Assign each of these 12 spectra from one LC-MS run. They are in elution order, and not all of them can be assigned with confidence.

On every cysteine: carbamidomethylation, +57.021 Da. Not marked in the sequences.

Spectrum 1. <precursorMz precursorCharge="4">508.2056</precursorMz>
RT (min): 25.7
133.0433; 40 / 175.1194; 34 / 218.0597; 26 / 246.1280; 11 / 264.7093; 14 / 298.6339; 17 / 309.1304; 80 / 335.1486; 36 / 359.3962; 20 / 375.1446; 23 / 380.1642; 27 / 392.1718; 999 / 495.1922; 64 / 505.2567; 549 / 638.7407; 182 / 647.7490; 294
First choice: NGHADECNTHTGACLGCR 90%
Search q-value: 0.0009 | Species: Homo sapiens | Specificity: one end was not made by the enzyme
Annotated peaks:
133.0433; 40 <Imm-C(cam)> / 175.1194; 34 <y1+> / 218.0597; 26 <GC internal> / 246.1280; 11 <n/a> / 264.7093; 14 <n/a> / 298.6339; 17 <n/a> / 309.1304; 80 <b3+> / 335.1486; 36 <y2+> / 359.3962; 20 <n/a> / 375.1446; 23 <y3-NH3+> / 380.1642; 27 <b4+> / 392.1718; 999 <y3+> / 495.1922; 64 <b5+> / 505.2567; 549 <y4+> / 638.7407; 182 <b12-H2O++> / 647.7490; 294 <b12++>

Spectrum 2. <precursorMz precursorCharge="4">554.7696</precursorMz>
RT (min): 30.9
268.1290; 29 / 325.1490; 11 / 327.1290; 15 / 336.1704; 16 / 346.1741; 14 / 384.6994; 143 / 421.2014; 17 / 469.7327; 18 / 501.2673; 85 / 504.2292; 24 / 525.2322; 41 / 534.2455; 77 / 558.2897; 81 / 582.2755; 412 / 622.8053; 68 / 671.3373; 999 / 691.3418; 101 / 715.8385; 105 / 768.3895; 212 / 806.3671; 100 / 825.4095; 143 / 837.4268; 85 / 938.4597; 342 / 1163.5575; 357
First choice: GETGPAGRP(+15.99)GEVGPP(+15.99)GPP(+15.99)GPAGEK 35%
Annotated peaks:
268.1290; 29 <GPP(+15.99) internal> / 325.1490; 11 <GPP(+15.99)G internal> / 327.1290; 15 <b4-H2O+> / 336.1704; 16 <y7++> / 346.1741; 14 <n/a> / 384.6994; 143 <y8++> / 421.2014; 17 <n/a> / 469.7327; 18 <y10++> / 501.2673; 85 <y5+> / 504.2292; 24 <b11-H2O++> / 525.2322; 41 <P(+15.99)GPAGE internal> / 534.2455; 77 <n/a> / 558.2897; 81 <y6+> / 582.2755; 412 <b13-H2O++> / 622.8053; 68 <n/a> / 671.3373; 999 <y7+> / 691.3418; 101 <n/a> / 715.8385; 105 <b16-H2O++> / 768.3895; 212 <y8+> / 806.3671; 100 <n/a> / 825.4095; 143 <y9+> / 837.4268; 85 <n/a> / 938.4597; 342 <y10+> / 1163.5575; 357 <n/a>

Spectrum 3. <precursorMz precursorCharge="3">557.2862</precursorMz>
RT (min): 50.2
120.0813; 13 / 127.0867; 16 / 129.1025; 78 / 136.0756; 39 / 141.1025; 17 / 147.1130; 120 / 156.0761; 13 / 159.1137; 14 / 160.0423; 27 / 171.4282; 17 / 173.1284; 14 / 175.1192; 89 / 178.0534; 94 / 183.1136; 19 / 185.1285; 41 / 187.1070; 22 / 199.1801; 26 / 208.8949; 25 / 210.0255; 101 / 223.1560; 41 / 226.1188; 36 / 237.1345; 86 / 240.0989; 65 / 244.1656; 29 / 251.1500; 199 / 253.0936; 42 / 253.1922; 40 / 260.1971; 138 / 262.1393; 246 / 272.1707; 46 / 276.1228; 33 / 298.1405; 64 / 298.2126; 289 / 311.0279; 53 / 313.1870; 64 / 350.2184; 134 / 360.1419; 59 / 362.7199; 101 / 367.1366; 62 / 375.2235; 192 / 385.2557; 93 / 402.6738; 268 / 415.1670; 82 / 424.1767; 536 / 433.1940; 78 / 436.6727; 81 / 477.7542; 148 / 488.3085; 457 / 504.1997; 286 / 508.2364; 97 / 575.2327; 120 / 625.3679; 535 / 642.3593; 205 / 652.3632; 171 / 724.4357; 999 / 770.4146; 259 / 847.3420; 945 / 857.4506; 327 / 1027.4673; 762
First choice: (+43.01)-ADHHATNGVVHLIDK 90%
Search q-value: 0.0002 | Species: Homo sapiens
Annotated peaks:
120.0813; 13 <n/a> / 127.0867; 16 <n/a> / 129.1025; 78 <y1-H2O+> / 136.0756; 39 <n/a> / 141.1025; 17 <n/a> / 147.1130; 120 <y1+> / 156.0761; 13 <n/a> / 159.1137; 14 <n/a> / 160.0423; 27 <n/a> / 171.4282; 17 <n/a> / 173.1284; 14 <n/a> / 175.1192; 89 <n/a> / 178.0534; 94 <n/a> / 183.1136; 19 <n/a> / 185.1285; 41 <n/a> / 187.1070; 22 <n/a> / 199.1801; 26 <n/a> / 208.8949; 25 <n/a> / 210.0255; 101 <n/a> / 223.1560; 41 <HL-CO internal> / 226.1188; 36 <n/a> / 237.1345; 86 <VH internal> / 240.0989; 65 <n/a> / 244.1656; 29 <n/a> / 251.1500; 199 <HL internal> / 253.0936; 42 <DH internal> / 253.1922; 40 <n/a> / 260.1971; 138 <n/a> / 262.1393; 246 <y2+> / 272.1707; 46 <n/a> / 276.1228; 33 <n/a> / 298.1405; 64 <n/a> / 298.2126; 289 <n/a> / 311.0279; 53 <n/a> / 313.1870; 64 <y5++> / 350.2184; 134 <VHL internal> / 360.1419; 59 <n/a> / 362.7199; 101 <y6++> / 367.1366; 62 <b3+> / 375.2235; 192 <y3+> / 385.2557; 93 <n/a> / 402.6738; 268 <n/a> / 415.1670; 82 <b8-H2O++> / 424.1767; 536 <b8++> / 433.1940; 78 <n/a> / 436.6727; 81 <n/a> / 477.7542; 148 <n/a> / 488.3085; 457 <y4+> / 504.1997; 286 <b4+> / 508.2364; 97 <n/a> / 575.2327; 120 <b5+> / 625.3679; 535 <y5+> / 642.3593; 205 <n/a> / 652.3632; 171 <y12++> / 724.4357; 999 <y6+> / 770.4146; 259 <n/a> / 847.3420; 945 <b8+> / 857.4506; 327 <n/a> / 1027.4673; 762 <b10-H2O+>

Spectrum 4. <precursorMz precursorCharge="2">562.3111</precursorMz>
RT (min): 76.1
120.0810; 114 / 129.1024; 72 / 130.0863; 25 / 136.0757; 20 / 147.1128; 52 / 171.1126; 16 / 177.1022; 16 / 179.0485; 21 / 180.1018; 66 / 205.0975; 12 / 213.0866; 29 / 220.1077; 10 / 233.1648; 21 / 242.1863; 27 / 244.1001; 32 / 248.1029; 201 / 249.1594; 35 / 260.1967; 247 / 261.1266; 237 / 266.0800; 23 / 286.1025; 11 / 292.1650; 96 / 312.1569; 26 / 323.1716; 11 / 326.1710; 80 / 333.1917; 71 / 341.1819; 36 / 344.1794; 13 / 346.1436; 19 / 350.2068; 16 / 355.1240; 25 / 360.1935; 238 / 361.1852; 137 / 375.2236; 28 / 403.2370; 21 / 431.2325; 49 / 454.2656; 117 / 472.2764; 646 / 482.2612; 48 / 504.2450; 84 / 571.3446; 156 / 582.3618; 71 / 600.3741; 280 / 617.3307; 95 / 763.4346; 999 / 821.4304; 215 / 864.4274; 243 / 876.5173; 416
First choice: (+43.01)-GFIYKPDLK 85%
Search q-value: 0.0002 | Species: Homo sapiens
Annotated peaks:
120.0810; 114 <Imm-F> / 129.1024; 72 <y1-H2O+> / 130.0863; 25 <y1-NH3+> / 136.0757; 20 <Imm-Y> / 147.1128; 52 <y1+> / 171.1126; 16 <n/a> / 177.1022; 16 <n/a> / 179.0485; 21 <n/a> / 180.1018; 66 <n/a> / 205.0975; 12 <n/a> / 213.0866; 29 <PD internal> / 220.1077; 10 <a2+> / 233.1648; 21 <n/a> / 242.1863; 27 <y2-H2O+> / 244.1001; 32 <n/a> / 248.1029; 201 <b2+> / 249.1594; 35 <n/a> / 260.1967; 247 <y2+> / 261.1266; 237 <n/a> / 266.0800; 23 <n/a> / 286.1025; 11 <n/a> / 292.1650; 96 <YK internal> / 312.1569; 26 <n/a> / 323.1716; 11 <n/a> / 326.1710; 80 <PDL internal> / 333.1917; 71 <a3+> / 341.1819; 36 <KPD internal> / 344.1794; 13 <n/a> / 346.1436; 19 <n/a> / 350.2068; 16 <n/a> / 355.1240; 25 <n/a> / 360.1935; 238 <n/a> / 361.1852; 137 <b3+> / 375.2236; 28 <y3+> / 403.2370; 21 <n/a> / 431.2325; 49 <n/a> / 454.2656; 117 <y4-H2O+> / 472.2764; 646 <y4+> / 482.2612; 48 <n/a> / 504.2450; 84 <YKPD internal> / 571.3446; 156 <n/a> / 582.3618; 71 <y5-H2O+> / 600.3741; 280 <y5+> / 617.3307; 95 <n/a> / 763.4346; 999 <y6+> / 821.4304; 215 <n/a> / 864.4274; 243 <b7+> / 876.5173; 416 <y7+>

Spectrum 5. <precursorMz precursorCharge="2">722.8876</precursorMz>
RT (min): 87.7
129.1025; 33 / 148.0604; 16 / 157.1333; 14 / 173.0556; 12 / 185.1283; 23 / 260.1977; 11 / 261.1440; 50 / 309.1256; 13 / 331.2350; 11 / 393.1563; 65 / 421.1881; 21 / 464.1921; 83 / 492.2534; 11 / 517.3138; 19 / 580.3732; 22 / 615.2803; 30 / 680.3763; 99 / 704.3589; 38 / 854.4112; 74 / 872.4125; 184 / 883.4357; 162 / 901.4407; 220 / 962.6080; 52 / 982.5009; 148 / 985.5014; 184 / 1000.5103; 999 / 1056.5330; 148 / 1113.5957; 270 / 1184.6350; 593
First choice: KPPTFGDASVIALE 90%
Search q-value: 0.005 | Species: Homo sapiens | Specificity: one end was not made by the enzyme
Annotated peaks:
129.1025; 33 <n/a> / 148.0604; 16 <y1+> / 157.1333; 14 <IA-CO internal> / 173.0556; 12 <GD internal> / 185.1283; 23 <IA internal> / 260.1977; 11 <n/a> / 261.1440; 50 <y2+> / 309.1256; 13 <n/a> / 331.2350; 11 <n/a> / 393.1563; 65 <n/a> / 421.1881; 21 <n/a> / 464.1921; 83 <n/a> / 492.2534; 11 <n/a> / 517.3138; 19 <n/a> / 580.3732; 22 <n/a> / 615.2803; 30 <PPTFGD internal> / 680.3763; 99 <n/a> / 704.3589; 38 <n/a> / 854.4112; 74 <n/a> / 872.4125; 184 <n/a> / 883.4357; 162 <b9-H2O+> / 901.4407; 220 <b9+> / 962.6080; 52 <n/a> / 982.5009; 148 <b10-H2O+> / 985.5014; 184 <n/a> / 1000.5103; 999 <b10+> / 1056.5330; 148 <n/a> / 1113.5957; 270 <b11+> / 1184.6350; 593 <b12+>

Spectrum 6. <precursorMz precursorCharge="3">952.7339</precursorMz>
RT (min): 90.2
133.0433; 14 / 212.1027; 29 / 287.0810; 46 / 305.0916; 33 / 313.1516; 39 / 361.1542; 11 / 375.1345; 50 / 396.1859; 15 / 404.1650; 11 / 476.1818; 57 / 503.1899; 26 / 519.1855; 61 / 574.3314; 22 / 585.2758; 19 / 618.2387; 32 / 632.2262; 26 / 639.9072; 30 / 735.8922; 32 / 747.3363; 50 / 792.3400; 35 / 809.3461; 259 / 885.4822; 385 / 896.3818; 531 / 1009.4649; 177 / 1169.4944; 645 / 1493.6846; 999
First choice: (+43.01)-TCVDVNECDLNPNICLSGTCENTK 40%
Annotated peaks:
133.0433; 14 <Imm-C(cam)> / 212.1027; 29 <NP internal> / 287.0810; 46 <b2-H2O+> / 305.0916; 33 <b2+> / 313.1516; 39 <n/a> / 361.1542; 11 <CLS internal> / 375.1345; 50 <CVD internal> / 396.1859; 15 <n/a> / 404.1650; 11 <b3+> / 476.1818; 57 <n/a> / 503.1899; 26 <VNEC internal> / 519.1855; 61 <b4+> / 574.3314; 22 <n/a> / 585.2758; 19 <n/a> / 618.2387; 32 <n/a> / 632.2262; 26 <n/a> / 639.9072; 30 <n/a> / 735.8922; 32 <n/a> / 747.3363; 50 <y13++> / 792.3400; 35 <n/a> / 809.3461; 259 <y7+> / 885.4822; 385 <n/a> / 896.3818; 531 <y8+> / 1009.4649; 177 <y9+> / 1169.4944; 645 <y10+> / 1493.6846; 999 <y13+>

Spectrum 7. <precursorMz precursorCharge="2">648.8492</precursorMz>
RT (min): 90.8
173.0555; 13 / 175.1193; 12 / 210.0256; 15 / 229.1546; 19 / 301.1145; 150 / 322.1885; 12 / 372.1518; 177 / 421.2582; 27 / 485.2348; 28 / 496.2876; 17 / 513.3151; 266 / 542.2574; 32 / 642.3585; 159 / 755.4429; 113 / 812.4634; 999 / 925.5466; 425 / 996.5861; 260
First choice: (+43.01)-EQALGLEPALGR 90%
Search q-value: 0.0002 | Species: Homo sapiens
Annotated peaks:
173.0555; 13 <b1+> / 175.1193; 12 <y1+> / 210.0256; 15 <n/a> / 229.1546; 19 <n/a> / 301.1145; 150 <b2+> / 322.1885; 12 <n/a> / 372.1518; 177 <b3+> / 421.2582; 27 <n/a> / 485.2348; 28 <b4+> / 496.2876; 17 <y5-NH3+> / 513.3151; 266 <y5+> / 542.2574; 32 <b5+> / 642.3585; 159 <y6+> / 755.4429; 113 <y7+> / 812.4634; 999 <y8+> / 925.5466; 425 <y9+> / 996.5861; 260 <y10+>

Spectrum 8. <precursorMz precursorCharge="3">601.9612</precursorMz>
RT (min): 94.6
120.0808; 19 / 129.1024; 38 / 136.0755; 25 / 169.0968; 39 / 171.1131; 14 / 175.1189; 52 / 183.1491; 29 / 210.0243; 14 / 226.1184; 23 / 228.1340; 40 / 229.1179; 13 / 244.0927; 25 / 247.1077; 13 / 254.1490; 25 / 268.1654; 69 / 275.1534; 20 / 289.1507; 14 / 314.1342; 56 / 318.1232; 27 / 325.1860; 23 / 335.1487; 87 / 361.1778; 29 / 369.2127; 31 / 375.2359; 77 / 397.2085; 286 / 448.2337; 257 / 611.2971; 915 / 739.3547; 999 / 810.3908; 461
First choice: (+43.01)-LPAVEPTDQAQYLCR 85%
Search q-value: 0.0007 | Species: Homo sapiens
Annotated peaks:
120.0808; 19 <n/a> / 129.1024; 38 <a1+> / 136.0755; 25 <Imm-Y> / 169.0968; 39 <PA internal> / 171.1131; 14 <AV internal> / 175.1189; 52 <y1+> / 183.1491; 29 <n/a> / 210.0243; 14 <n/a> / 226.1184; 23 <n/a> / 228.1340; 40 <n/a> / 229.1179; 13 <VE internal> / 244.0927; 25 <DQ internal> / 247.1077; 13 <n/a> / 254.1490; 25 <b2+> / 268.1654; 69 <PAV internal> / 275.1534; 20 <n/a> / 289.1507; 14 <n/a> / 314.1342; 56 <PTD internal> / 318.1232; 27 <y2-NH3+> / 325.1860; 23 <b3+> / 335.1487; 87 <y2+> / 361.1778; 29 <n/a> / 369.2127; 31 <n/a> / 375.2359; 77 <n/a> / 397.2085; 286 <PAVE internal> / 448.2337; 257 <y3+> / 611.2971; 915 <y4+> / 739.3547; 999 <y5+> / 810.3908; 461 <y6+>

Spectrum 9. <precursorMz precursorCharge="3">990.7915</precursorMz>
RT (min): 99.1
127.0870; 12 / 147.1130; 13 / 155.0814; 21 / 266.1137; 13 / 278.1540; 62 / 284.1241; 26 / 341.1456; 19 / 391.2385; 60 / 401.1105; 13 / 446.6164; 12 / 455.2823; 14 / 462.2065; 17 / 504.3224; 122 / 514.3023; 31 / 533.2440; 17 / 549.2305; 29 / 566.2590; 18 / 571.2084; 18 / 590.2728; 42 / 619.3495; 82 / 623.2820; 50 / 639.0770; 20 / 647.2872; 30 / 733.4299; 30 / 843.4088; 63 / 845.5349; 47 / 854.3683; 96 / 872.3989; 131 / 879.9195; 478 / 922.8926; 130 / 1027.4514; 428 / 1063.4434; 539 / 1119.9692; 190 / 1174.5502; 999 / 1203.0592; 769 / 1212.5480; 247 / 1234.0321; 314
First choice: GPEGPQGPP(+15.99)GHQGP(+15.99)P(+15.99)GPDECEILDIIMK 35% or GPEGPQGPP(+15.99)GHQGPP(+15.99)GP(+15.99)DECEILDIIMK 35%
Same sequence; the site is what is uncertain.
Annotated peaks for the first candidate:
127.0870; 12 <a2+> / 147.1130; 13 <y1+> / 155.0814; 21 <b2+> / 266.1137; 13 <b3-H2O+> / 278.1540; 62 <y2+> / 284.1241; 26 <b3+> / 341.1456; 19 <b4+> / 391.2385; 60 <y3+> / 401.1105; 13 <n/a> / 446.6164; 12 <n/a> / 455.2823; 14 <n/a> / 462.2065; 17 <n/a> / 504.3224; 122 <y4+> / 514.3023; 31 <n/a> / 533.2440; 17 <PP(+15.99)GHQ internal> / 549.2305; 29 <b6-NH3+> / 566.2590; 18 <b6+> / 571.2084; 18 <n/a> / 590.2728; 42 <PP(+15.99)GHQG internal> / 619.3495; 82 <y5+> / 623.2820; 50 <b7+> / 639.0770; 20 <n/a> / 647.2872; 30 <n/a> / 733.4299; 30 <n/a> / 843.4088; 63 <n/a> / 845.5349; 47 <n/a> / 854.3683; 96 <b18++> / 872.3989; 131 <b10-H2O+> / 879.9195; 478 <y15++> / 922.8926; 130 <n/a> / 1027.4514; 428 <b11+> / 1063.4434; 539 <n/a> / 1119.9692; 190 <b22++> / 1174.5502; 999 <y21++> / 1203.0592; 769 <y22++> / 1212.5480; 247 <b13+> / 1234.0321; 314 <b24++>

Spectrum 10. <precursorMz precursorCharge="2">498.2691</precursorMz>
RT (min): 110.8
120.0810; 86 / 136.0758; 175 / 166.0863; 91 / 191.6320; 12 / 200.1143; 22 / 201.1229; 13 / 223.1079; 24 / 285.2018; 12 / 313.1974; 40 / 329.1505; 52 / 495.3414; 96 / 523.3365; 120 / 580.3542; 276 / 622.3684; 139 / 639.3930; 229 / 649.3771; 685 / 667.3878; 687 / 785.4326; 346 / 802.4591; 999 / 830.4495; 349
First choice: (+43.01)-RLPIGSYF 85%
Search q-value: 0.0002 | Species: Homo sapiens
Annotated peaks:
120.0810; 86 <Imm-F> / 136.0758; 175 <Imm-Y> / 166.0863; 91 <y1+> / 191.6320; 12 <n/a> / 200.1143; 22 <b1+> / 201.1229; 13 <n/a> / 223.1079; 24 <n/a> / 285.2018; 12 <a2+> / 313.1974; 40 <b2+> / 329.1505; 52 <y2+> / 495.3414; 96 <a4+> / 523.3365; 120 <b4+> / 580.3542; 276 <b5+> / 622.3684; 139 <n/a> / 639.3930; 229 <a6+> / 649.3771; 685 <b6-H2O+> / 667.3878; 687 <b6+> / 785.4326; 346 <n/a> / 802.4591; 999 <a7+> / 830.4495; 349 <b7+>

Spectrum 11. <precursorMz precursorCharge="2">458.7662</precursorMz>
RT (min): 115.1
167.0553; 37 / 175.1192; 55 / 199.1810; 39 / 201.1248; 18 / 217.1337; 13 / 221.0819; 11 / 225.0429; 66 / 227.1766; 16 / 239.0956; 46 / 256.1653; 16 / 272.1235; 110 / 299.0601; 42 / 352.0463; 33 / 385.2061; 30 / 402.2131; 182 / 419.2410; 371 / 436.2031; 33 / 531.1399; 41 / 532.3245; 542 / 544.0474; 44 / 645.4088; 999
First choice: (+43.01)-DIILPFR 85%
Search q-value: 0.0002 | Species: Homo sapiens
Annotated peaks:
167.0553; 37 <n/a> / 175.1192; 55 <y1+> / 199.1810; 39 <II-CO internal> / 201.1248; 18 <n/a> / 217.1337; 13 <n/a> / 221.0819; 11 <n/a> / 225.0429; 66 <n/a> / 227.1766; 16 <II internal> / 239.0956; 46 <n/a> / 256.1653; 16 <n/a> / 272.1235; 110 <b2+> / 299.0601; 42 <n/a> / 352.0463; 33 <n/a> / 385.2061; 30 <b3+> / 402.2131; 182 <y3-NH3+> / 419.2410; 371 <y3+> / 436.2031; 33 <n/a> / 531.1399; 41 <n/a> / 532.3245; 542 <y4+> / 544.0474; 44 <n/a> / 645.4088; 999 <y5+>

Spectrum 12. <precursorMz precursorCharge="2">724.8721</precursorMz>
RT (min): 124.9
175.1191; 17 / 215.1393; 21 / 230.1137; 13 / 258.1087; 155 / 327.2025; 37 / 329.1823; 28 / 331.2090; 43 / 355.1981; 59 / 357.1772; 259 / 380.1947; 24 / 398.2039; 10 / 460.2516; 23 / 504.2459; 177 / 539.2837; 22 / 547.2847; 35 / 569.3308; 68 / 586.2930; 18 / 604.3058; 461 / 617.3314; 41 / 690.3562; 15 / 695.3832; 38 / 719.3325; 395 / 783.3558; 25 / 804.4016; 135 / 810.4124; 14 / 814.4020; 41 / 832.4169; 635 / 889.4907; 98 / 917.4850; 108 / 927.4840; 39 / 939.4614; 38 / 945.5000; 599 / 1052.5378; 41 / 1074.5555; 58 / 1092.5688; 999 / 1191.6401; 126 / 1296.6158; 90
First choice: (+43.01)-DVVFLLDGSEGVR 85%
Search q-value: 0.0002 | Species: Homo sapiens
Annotated peaks:
175.1191; 17 <y1+> / 215.1393; 21 <n/a> / 230.1137; 13 <a2+> / 258.1087; 155 <b2+> / 327.2025; 37 <n/a> / 329.1823; 28 <a3+> / 331.2090; 43 <y3+> / 355.1981; 59 <n/a> / 357.1772; 259 <b3+> / 380.1947; 24 <n/a> / 398.2039; 10 <n/a> / 460.2516; 23 <y4+> / 504.2459; 177 <b4+> / 539.2837; 22 <n/a> / 547.2847; 35 <y5+> / 569.3308; 68 <n/a> / 586.2930; 18 <y6-H2O+> / 604.3058; 461 <y6+> / 617.3314; 41 <b5+> / 690.3562; 15 <n/a> / 695.3832; 38 <n/a> / 719.3325; 395 <y7+> / 783.3558; 25 <n/a> / 804.4016; 135 <n/a> / 810.4124; 14 <n/a> / 814.4020; 41 <y8-H2O+> / 832.4169; 635 <y8+> / 889.4907; 98 <n/a> / 917.4850; 108 <n/a> / 927.4840; 39 <y9-H2O+> / 939.4614; 38 <n/a> / 945.5000; 599 <y9+> / 1052.5378; 41 <n/a> / 1074.5555; 58 <y10-H2O+> / 1092.5688; 999 <y10+> / 1191.6401; 126 <y11+> / 1296.6158; 90 <n/a>

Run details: The sample analysed here came from Homo sapiens. The study asks whether the tumor extracellular matrix directly educates tumor-associated macrophage phenotypes in ovarian cancer omental metastasis. Patient metastatic tissues were decellularized, and their ECM composition was profiled by ECM-focused proteomics; these profiles were grouped into ECM composition groups and related to disease score and immune cell counts. Monocytes were then cultured on the decellularized tissues. Experimental condition: clinical group: ovarian cancer metastasis; extract: ECM enrichment, urea solubilization, trypsin digest. Peptides were generated by digestion with trypsin. Acquired on Q Exactive.